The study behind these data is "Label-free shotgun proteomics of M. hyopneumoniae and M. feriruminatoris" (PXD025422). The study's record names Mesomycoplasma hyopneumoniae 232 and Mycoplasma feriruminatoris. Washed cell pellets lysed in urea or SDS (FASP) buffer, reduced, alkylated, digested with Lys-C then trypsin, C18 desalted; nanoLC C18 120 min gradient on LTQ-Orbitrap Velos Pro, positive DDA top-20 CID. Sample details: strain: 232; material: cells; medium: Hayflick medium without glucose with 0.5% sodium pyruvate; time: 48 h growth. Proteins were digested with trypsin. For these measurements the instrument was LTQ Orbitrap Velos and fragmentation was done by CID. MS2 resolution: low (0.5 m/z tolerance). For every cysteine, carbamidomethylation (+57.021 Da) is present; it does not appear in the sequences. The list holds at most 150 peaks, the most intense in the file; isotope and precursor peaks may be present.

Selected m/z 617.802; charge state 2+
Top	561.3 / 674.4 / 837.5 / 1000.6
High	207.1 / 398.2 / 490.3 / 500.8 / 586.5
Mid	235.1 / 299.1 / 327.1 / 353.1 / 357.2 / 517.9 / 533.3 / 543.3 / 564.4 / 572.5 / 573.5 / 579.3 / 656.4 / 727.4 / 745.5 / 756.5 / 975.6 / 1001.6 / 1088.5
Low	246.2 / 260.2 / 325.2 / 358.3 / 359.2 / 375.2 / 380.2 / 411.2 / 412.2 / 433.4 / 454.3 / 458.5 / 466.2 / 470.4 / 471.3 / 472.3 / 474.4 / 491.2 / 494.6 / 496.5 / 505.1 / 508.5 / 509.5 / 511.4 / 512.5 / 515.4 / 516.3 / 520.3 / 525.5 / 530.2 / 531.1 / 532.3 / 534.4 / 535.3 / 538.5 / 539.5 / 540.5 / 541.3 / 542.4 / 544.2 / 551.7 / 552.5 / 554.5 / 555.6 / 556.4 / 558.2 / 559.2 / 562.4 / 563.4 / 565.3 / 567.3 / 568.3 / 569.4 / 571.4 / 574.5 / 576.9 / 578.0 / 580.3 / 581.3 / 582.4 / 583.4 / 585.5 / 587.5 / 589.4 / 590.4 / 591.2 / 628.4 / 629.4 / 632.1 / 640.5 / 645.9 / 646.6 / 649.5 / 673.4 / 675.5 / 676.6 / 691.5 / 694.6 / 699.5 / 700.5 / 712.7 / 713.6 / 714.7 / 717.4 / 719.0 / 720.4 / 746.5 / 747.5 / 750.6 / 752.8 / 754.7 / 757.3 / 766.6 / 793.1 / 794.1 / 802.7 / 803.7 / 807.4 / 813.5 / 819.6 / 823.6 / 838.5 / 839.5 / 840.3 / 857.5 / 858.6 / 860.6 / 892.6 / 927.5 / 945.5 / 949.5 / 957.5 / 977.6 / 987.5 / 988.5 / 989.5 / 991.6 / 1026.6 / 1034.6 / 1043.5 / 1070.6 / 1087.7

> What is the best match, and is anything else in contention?
SFYYLADDIK (99%)

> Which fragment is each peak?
[(207.1, "a2"), (235.1, "b2"), (260.2, "y2"), (357.2, "y3-H2O"), (375.2, "y3"), (380.2, "b3-H2O"), (398.2, "b3"), (472.3, "y4-H2O"), (490.3, "y4"), (491.2, "y4 M+1"), (500.8, "y8++"), (533.3, "a4"), (543.3, "b4-H2O"), (544.2, "b4-H2O M+1"), (561.3, "y5 or b4"), (656.4, "b5-H2O or y6-H2O"), (674.4, "y6"), (675.5, "y6 M+1"), (727.4, "b6-H2O"), (745.5, "b6"), (746.5, "b6 M+1"), (837.5, "y7"), (838.5, "y7 M+1"), (957.5, "b8-H2O"), (1000.6, "y8"), (1001.6, "y8 M+1"), (1070.6, "b9-H2O"), (1088.5, "b9")]